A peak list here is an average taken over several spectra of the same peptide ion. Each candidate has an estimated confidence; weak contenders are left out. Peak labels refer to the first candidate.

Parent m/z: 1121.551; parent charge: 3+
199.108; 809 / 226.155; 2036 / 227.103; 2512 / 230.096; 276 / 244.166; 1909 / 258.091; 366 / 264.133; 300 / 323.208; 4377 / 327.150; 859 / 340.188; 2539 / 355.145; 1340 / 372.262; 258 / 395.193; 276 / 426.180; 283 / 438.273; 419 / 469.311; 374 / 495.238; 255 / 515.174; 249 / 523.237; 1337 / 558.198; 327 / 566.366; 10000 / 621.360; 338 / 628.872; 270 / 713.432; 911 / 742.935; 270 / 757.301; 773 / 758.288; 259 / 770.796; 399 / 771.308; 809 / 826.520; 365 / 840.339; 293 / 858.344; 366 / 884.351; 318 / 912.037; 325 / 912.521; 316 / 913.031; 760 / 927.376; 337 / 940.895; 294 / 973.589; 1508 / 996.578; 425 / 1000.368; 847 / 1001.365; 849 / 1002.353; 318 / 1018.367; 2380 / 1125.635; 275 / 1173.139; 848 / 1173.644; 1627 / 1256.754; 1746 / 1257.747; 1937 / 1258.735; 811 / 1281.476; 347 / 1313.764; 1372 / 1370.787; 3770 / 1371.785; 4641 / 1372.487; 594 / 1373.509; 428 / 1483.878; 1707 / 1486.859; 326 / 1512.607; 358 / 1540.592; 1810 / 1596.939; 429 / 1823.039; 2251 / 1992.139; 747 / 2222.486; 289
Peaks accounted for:
y5: 566.366
y13 isotope: 1371.785
int. PPK: 323.208
y13: 1370.787
int. PEL: 340.188
int. PE: 227.103
b8: 1018.367
y17: 1823.039
y2-H2O: 226.155
y11 isotope: 1257.747
y2: 244.166
b13: 1540.592
y11: 1256.754
y14: 1483.878
y22²⁺ isotope: 1173.644
y8: 973.589
y12: 1313.764
int. C[Carbamidomethyl]PP: 355.145
int. PPC[Carbamidomethyl]PA: 523.237
y6: 713.432
b8-NH3: 1001.365
y22²⁺: 1173.139
b8-H2O: 1000.368
y11 2nd isotope: 1258.735
int. PE-CO: 199.108
b6: 757.301
b11: 1372.487
y15: 1596.939
b11 isotope: 1373.509
b13²⁺: 770.796
y4: 469.311
int. C[Carbamidomethyl]P: 258.091
b7: 858.344
y7: 826.520
a13: 1512.607
int. PAPELL: 621.360
y17²⁺: 912.037
b8-NH3 isotope: 1002.353
b7-H2O: 840.339
int. PC[Carbamidomethyl]PA: 426.180
int. C[Carbamidomethyl]P-CO: 230.096
int. PAPE: 395.193
y11²⁺: 628.872
y3: 372.262
int. C[Carbamidomethyl]PPC[Carbamidomethyl]: 515.174
Proposed sequence: SC[Carbamidomethyl]DKT[Formyl]HTC[Carbamidomethyl]PPC[Carbamidomethyl]PAPELLGGPSVFLFPPKPK, doubtful, 35%; or SC[Carbamidomethyl]DK[Formyl]THTC[Carbamidomethyl]PPC[Carbamidomethyl]PAPELLGGPSVFLFPPKPK, doubtful, 30%; or S[Formyl]C[Carbamidomethyl]DKTHTC[Carbamidomethyl]PPC[Carbamidomethyl]PAPELLGGPSVFLFPPKPK, doubtful, 25%

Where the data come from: Acquired with HCD fragmentation.